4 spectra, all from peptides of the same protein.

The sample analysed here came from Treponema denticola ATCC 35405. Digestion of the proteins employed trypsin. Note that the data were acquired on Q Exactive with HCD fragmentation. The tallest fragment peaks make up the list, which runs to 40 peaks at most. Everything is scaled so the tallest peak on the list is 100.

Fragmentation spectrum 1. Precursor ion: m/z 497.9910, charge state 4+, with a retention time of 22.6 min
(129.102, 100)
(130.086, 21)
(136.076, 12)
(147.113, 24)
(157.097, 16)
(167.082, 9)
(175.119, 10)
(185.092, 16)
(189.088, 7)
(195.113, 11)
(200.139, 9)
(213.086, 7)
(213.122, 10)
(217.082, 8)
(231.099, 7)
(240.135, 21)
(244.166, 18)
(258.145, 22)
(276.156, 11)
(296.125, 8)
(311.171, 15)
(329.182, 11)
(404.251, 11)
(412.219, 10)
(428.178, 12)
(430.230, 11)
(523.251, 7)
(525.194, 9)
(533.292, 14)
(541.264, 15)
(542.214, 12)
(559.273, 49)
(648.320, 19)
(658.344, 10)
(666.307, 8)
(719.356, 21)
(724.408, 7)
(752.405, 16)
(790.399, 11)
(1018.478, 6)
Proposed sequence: KAETEVPSENNAADEKEK
Confidence in the match: very strong
Peak identities: 129.102 [y1-H2O], 130.086 [y1-NH3], 147.113 [y1], 157.097 [internal PS-CO], 167.082 [internal PS-H2O], 185.092 [internal PS], 189.088 [internal SE-CO], 200.139 [b2], 213.086 [internal ET-H2O], 217.082 [internal SE], 231.099 [internal ET], 258.145 [y2-H2O], 276.156 [y2], 311.171 [b3-H2O], 329.182 [b3], 404.251 [y3], 412.219 [b4-H2O], 428.178 [internal PSEN], 430.230 [b4], 533.292 [y4], 541.264 [b5-H2O], 559.273 [b5], 648.320 [y5], 658.344 [b6], 666.307 [y12++], 719.356 [y6], 790.399 [y7], 1018.478 [y9]

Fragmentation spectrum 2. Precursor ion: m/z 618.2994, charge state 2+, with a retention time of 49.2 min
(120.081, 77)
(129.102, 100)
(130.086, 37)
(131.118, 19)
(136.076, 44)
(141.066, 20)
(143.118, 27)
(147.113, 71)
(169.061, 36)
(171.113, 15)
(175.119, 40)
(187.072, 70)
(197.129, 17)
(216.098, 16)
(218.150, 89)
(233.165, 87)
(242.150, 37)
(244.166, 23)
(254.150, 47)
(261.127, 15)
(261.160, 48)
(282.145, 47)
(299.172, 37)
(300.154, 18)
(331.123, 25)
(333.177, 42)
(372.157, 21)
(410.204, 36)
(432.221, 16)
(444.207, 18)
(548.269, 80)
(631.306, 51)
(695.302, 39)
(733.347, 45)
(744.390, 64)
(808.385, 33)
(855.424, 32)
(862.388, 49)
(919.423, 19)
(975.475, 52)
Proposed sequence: EGLQLM(ox)SQDAK
Confidence in the match: very strong
Peak identities: 129.102 [y1-H2O], 130.086 [y1-NH3], 147.113 [y1], 169.061 [b2-H2O], 187.072 [b2], 218.150 [y2], 282.145 [b3-H2O], 299.172 [internal GLQ], 300.154 [b3], 331.123 [internal SQD], 333.177 [y3], 410.204 [b4-H2O], 444.207 [y4-NH3], 548.269 [y5], 631.306 [y6-CH4SO], 695.302 [y6], 744.390 [y7-CH4SO], 808.385 [y7], 919.423 [y8-NH3]

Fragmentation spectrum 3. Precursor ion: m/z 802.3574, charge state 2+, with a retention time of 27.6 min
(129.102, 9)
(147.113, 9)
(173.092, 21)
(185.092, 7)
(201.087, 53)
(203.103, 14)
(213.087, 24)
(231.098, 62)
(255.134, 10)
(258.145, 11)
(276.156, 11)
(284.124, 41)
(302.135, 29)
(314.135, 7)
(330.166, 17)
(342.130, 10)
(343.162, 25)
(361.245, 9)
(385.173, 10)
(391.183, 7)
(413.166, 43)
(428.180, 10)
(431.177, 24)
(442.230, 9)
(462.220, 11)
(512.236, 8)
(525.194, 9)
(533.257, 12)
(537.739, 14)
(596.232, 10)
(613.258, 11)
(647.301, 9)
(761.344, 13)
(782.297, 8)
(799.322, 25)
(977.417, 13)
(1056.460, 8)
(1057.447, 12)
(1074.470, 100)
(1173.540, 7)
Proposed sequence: AETEVPSENNAADEK
Confidence in the match: very strong
Peak identities: 129.102 [y1-H2O], 147.113 [y1], 173.092 [a2], 185.092 [internal PS], 201.087 [b2], 203.103 [internal ET-CO], 213.087 [internal ET-H2O], 231.098 [internal ET], 258.145 [y2-H2O], 276.156 [y2], 284.124 [b3-H2O], 302.135 [b3], 314.135 [internal PSE], 330.166 [internal TEV], 391.183 [y3], 413.166 [b4-H2O], 428.180 [internal PSEN], 431.177 [b4], 462.220 [y4], 512.236 [b5-H2O], 533.257 [y5], 537.739 [y10++], 613.258 [internal PSENNA], 647.301 [y6], 761.344 [y7], 977.417 [y9], 1056.460 [y10-H2O], 1057.447 [y10-NH3], 1074.470 [y10], 1173.540 [y11]

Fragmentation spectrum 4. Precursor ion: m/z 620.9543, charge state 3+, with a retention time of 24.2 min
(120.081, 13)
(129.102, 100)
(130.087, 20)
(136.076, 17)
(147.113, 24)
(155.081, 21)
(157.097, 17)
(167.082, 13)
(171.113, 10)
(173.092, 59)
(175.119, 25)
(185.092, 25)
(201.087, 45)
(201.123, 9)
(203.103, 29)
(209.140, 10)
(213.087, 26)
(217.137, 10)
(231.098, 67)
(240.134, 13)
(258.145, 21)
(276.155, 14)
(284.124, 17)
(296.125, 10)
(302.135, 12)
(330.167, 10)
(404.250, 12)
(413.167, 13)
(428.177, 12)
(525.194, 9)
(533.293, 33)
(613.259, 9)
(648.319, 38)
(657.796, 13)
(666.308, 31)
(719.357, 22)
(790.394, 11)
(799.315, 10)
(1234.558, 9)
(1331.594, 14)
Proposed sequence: AETEVPSENNAADEKEK
Confidence in the match: very strong
Peak identities: 129.102 [y1-H2O], 130.087 [y1-NH3], 147.113 [y1], 157.097 [internal PS-CO], 167.082 [internal PS-H2O], 173.092 [a2], 185.092 [internal PS], 201.087 [b2], 203.103 [internal ET-CO], 213.087 [internal ET-H2O], 231.098 [internal ET], 258.145 [y2-H2O], 276.155 [y2], 284.124 [b3-H2O], 302.135 [b3], 330.167 [internal TEV], 404.250 [y3], 413.167 [b4-H2O], 428.177 [internal PSEN], 533.293 [y4], 613.259 [internal PSENNA], 648.319 [y5], 657.796 [y12-NH3++], 666.308 [y12++], 719.357 [y6], 790.394 [y7], 1234.558 [y11]

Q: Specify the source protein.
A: Peptidyl-prolyl cis-trans isomerase (TDE_2287, Q73KD1).

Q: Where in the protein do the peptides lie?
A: KAETEVPSENNAADEKEK (27-44), AETEVPSENNAADEK (28-42), AETEVPSENNAADEKEK (28-44), EGLQLMSQDAK (196-206).

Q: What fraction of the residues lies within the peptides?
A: 29 of 249 amino acid residues (12%).